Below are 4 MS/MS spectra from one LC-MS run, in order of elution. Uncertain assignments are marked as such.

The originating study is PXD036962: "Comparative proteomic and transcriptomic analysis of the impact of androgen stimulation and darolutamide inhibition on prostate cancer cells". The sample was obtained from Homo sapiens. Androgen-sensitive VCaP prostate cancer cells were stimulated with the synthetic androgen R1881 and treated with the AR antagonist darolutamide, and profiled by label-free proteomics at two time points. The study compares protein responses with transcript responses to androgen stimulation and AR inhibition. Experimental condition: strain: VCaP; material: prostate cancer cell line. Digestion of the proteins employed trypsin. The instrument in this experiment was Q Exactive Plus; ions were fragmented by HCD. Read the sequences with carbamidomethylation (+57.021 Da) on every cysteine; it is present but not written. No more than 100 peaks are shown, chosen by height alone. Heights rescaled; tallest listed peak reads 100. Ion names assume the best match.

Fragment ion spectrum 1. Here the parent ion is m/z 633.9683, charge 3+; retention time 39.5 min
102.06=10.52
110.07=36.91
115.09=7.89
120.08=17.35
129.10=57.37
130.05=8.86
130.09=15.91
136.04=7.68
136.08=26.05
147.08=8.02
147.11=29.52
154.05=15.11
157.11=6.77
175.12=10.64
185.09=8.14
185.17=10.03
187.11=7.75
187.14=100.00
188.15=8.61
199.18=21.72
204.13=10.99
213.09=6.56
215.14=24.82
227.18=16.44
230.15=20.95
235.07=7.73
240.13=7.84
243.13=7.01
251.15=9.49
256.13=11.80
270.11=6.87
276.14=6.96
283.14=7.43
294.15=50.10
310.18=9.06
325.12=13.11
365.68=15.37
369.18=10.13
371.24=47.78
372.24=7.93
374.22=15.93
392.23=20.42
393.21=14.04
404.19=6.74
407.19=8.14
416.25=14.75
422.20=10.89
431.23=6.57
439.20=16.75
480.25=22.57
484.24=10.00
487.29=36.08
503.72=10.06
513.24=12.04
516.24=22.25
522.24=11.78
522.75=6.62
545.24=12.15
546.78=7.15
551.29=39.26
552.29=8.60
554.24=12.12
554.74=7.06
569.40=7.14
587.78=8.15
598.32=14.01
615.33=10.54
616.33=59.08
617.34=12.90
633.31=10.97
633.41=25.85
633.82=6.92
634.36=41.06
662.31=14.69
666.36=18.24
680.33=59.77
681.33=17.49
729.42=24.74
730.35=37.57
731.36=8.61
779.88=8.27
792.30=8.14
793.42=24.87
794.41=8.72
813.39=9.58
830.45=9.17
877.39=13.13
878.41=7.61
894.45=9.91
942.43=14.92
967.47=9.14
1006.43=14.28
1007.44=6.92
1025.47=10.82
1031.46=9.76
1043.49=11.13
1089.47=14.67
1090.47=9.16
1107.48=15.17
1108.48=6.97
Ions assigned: no assignments
Peptide: no peptide assigned

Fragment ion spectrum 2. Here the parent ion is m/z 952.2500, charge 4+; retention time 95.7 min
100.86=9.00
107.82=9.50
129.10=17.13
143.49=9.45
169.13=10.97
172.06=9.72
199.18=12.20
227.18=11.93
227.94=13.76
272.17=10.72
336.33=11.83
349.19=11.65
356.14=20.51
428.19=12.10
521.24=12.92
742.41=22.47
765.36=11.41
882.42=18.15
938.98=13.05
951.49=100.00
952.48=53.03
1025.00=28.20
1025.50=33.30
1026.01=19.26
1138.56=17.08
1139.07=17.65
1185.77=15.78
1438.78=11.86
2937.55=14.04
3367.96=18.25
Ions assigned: no assignments
Peptide: unidentified

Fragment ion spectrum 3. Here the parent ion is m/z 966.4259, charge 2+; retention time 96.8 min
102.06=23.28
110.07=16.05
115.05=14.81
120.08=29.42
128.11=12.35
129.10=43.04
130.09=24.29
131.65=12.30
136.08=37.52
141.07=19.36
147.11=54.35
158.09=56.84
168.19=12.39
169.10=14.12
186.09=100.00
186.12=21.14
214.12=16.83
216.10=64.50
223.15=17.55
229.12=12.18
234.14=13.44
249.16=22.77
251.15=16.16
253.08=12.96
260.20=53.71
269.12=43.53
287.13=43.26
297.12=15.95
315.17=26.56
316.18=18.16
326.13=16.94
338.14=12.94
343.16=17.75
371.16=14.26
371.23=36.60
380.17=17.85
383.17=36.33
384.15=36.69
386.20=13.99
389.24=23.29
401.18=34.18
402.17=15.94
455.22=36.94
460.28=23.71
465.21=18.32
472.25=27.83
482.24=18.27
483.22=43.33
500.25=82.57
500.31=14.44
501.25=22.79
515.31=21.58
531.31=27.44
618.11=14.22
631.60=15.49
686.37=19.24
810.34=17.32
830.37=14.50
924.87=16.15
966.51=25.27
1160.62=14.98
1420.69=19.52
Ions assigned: no assignments
Peptide: unknown

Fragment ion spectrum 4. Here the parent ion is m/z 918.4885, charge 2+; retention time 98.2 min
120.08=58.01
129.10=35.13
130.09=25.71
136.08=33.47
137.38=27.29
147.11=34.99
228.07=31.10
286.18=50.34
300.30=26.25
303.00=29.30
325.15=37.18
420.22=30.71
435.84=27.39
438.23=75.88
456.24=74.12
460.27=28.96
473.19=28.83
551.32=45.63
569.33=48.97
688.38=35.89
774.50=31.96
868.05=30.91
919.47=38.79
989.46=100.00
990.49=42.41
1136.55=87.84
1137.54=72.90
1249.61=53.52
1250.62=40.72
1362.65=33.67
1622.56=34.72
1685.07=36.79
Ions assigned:
  120.08 imm F
  129.10 y1-H2O
  130.09 y1-NH3
  147.11 y1
  456.24 b5-H2O
  460.27 y4
  569.33 b6-H2O
  688.38 y6
  989.46 y9
  1136.55 y10
  1137.54 y10 isotope
  1249.61 y11
  1250.62 y11 isotope
Peptide: STITALLFGEDDLEALK
Probability: 0.90
Modifications: none | Chemical formula: C82H134N18O29